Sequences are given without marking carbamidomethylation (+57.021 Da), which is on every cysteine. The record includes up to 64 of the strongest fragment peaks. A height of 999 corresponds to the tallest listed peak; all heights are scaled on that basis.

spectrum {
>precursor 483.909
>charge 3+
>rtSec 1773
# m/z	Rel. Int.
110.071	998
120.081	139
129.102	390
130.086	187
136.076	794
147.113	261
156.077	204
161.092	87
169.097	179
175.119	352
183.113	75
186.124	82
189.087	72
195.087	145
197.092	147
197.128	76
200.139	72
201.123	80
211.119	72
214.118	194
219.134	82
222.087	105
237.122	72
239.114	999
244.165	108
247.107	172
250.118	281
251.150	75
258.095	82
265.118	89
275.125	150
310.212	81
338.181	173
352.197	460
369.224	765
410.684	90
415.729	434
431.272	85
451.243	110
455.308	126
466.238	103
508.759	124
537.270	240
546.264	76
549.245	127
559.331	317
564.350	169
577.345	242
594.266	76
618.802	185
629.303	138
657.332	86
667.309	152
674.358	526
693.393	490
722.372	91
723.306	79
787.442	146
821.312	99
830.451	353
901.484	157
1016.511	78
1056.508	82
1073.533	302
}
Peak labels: 129.102 y1-H2O, 130.086 y1-NH3, 136.076 immonium Y, 147.113 y1, 186.124 a2, 197.092 b2-NH3, 214.118 b2, 431.272 y3, 451.243 y7^2, 508.759 y8^2, 537.270 y9^2, 559.331 y4, 618.802 y10^2, 657.332 y5-NH3, 667.309 y11-NH3^2, 674.358 y5, 787.442 y6, 901.484 y7, 1016.511 y8, 1056.508 y9-NH3, 1073.533 y9
Possible sequences:
1) VNYGDNIDQQRK	0.99
Modified residues: none
Elemental formula: C60H96N20O22
Monoisotopic mass: 1448.7008 Da
Explained intensity: 34%
Backbone bonds with an ion: 9 of 11
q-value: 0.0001
Organism: Bos taurus
Order not shown by the fragments: V1-N2, Q10-R11

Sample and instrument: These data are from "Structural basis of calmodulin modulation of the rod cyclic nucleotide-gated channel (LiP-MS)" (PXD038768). organism=Bos taurus. Recorded for this sample: material: rod outer segment membranes. The peptides come from proteins digested with trypsin. Mass spectrometer Orbitrap Exploris 480, fragmentation HCD.